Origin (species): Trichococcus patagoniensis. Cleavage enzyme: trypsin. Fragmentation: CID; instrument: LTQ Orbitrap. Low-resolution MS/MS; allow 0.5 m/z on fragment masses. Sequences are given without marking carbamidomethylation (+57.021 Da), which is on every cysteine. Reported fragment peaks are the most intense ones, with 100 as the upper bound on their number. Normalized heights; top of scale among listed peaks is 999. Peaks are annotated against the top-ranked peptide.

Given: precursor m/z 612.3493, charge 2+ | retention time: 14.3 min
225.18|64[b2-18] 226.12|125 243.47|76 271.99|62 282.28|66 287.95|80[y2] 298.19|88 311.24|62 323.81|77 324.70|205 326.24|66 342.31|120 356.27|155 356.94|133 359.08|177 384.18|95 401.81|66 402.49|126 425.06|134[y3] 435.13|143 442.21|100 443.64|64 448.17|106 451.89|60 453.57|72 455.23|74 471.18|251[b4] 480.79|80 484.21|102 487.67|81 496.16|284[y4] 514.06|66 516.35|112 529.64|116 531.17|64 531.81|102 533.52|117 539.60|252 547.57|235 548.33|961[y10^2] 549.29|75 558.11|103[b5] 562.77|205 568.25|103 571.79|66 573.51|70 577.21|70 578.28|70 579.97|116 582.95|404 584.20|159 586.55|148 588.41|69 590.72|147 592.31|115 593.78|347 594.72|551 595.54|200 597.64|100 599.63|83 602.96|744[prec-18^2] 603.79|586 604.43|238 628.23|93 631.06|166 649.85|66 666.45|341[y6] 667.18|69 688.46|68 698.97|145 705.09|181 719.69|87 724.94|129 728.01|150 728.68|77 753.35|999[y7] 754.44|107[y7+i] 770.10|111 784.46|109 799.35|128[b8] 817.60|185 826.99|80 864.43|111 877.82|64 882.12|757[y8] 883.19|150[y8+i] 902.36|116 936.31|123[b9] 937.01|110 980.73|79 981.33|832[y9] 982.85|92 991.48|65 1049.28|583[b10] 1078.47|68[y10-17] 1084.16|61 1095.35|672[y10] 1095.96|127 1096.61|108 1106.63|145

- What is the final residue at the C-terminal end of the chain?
  Arginine, written R.

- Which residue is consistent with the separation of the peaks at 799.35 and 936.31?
  The distance between the peaks is 136.96, which fits the residue mass of histidine (H), 137.06.

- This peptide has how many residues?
  The peptide is 11 residues long.

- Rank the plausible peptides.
  KNVESGIAHIR, 0.99

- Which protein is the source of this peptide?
  Small ribosomal subunit protein uS11 (rpsK, A0A2T5IP70), residues 13 to 23.

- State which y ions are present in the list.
  y2, y3, y4, y6, y7, y8, y9 and y10.